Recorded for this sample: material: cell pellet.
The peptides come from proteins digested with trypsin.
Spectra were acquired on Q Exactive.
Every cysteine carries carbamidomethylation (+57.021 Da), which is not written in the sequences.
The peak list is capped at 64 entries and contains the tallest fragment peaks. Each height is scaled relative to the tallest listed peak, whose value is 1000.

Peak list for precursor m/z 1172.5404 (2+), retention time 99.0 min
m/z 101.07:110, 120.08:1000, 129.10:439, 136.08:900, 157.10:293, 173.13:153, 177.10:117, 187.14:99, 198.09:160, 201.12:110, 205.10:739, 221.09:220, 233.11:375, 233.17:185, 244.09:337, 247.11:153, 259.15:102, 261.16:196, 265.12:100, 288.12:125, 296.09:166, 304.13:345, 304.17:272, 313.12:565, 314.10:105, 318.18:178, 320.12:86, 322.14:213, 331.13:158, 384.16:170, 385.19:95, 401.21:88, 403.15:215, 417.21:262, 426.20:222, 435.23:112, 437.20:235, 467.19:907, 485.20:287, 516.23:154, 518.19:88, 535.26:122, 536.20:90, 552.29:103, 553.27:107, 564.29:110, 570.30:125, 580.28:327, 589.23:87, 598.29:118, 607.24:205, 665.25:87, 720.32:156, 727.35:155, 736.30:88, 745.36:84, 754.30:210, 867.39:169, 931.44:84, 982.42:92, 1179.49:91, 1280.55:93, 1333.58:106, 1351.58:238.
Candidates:
#1 YGYTIFGFDSEAIDQSIFGVD (0.90)
Modified residues: none
Calculated monoisotopic mass: 2343.0583 Da
Precursor error: +3.4 ppm
Bond coverage: 9 of 20
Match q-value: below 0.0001
Measured neutral mass: 2343.066 Da
Residues whose order the peaks leave open: Y1-G2, G7-E11, I13-I17, F18-G19, V20-D21
Fragment matches: 233.11: y2, 437.20: y4, 221.09: b2, 384.16: b3, 485.20: b4, 598.29: b5, 745.36: b6, 1280.55: b11, 1351.58: b12, 467.19: b4-H2O, 580.28: b5-H2O, 727.35: b6-H2O, 931.44: b8-H2O, 1333.58: b12-H2O, 288.12: internal SEA, 304.13: internal GYT-H2O, 304.17: internal FGV, 313.12: internal DQS-H2O, 318.18: internal IFG, 320.12: internal GFD, 322.14: internal GYT, 331.13: internal DQS, 403.15: internal DSEA, 435.23: internal GYTI, 101.07: immonium Q, 120.08: immonium F, 136.08: immonium Y